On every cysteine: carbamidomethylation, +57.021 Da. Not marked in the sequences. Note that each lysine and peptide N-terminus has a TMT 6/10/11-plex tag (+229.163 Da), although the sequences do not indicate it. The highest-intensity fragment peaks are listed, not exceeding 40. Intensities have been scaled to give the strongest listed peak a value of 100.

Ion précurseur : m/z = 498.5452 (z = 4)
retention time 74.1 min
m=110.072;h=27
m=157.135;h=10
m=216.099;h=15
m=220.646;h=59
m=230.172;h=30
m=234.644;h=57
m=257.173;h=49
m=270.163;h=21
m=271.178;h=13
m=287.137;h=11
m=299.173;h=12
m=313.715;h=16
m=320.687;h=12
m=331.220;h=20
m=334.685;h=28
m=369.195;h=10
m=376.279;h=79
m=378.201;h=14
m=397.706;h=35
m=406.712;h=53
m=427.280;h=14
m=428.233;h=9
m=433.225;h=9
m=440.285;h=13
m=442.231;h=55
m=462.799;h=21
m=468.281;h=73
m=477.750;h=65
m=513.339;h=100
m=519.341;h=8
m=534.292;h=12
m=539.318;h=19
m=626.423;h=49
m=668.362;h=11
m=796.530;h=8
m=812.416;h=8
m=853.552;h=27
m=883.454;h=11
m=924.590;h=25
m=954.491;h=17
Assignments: 110.072 (H immonium), 216.099 (int(SGA)), 230.172 (cleaved tag), 234.644 (b2++), 257.173 (y2++), 270.163 (b3++), 287.137 (int(SGAA)), 299.173 (int(LAGG)), 313.715 (y3++), 331.220 (b1+), 334.685 (b4++), 369.195 (b5-H2O++), 376.279 (y1+), 378.201 (b5++), 397.706 (b6-H2O++), 406.712 (b6++), 427.280 (y6++), 433.225 (b7-H2O++), 440.285 (a2+), 442.231 (b7++), 462.799 (y7++), 468.281 (b2+), 477.750 (b8++), 513.339 (y2+), 519.341 (y8++), 534.292 (b9++), 539.318 (b3+), 626.423 (y3+), 668.362 (b4+), 796.530 (y5+), 812.416 (b6+), 853.552 (y6+), 883.454 (b7+), 924.590 (y7+), 954.491 (b8+)
Best hit: THAESGAALAGGILHK
Reliability: very strong
Modified residues: only the fixed ones | Formula: C82[13C]8H149N23[15N]2O25 | Monoisotopic mass: 1990.1366 Da | Precursor error: +7.6 ppm | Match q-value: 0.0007 | Protein match: Metal dependent phosphohydrolase (Dhaf_3045, B8G007)

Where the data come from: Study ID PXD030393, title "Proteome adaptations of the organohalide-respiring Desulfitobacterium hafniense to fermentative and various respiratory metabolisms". The sample was sourced from Desulfitobacterium hafniense DCB-2. enzyme=trypsin. Data were collected with HCD fragmentation on Orbitrap Fusion Lumos.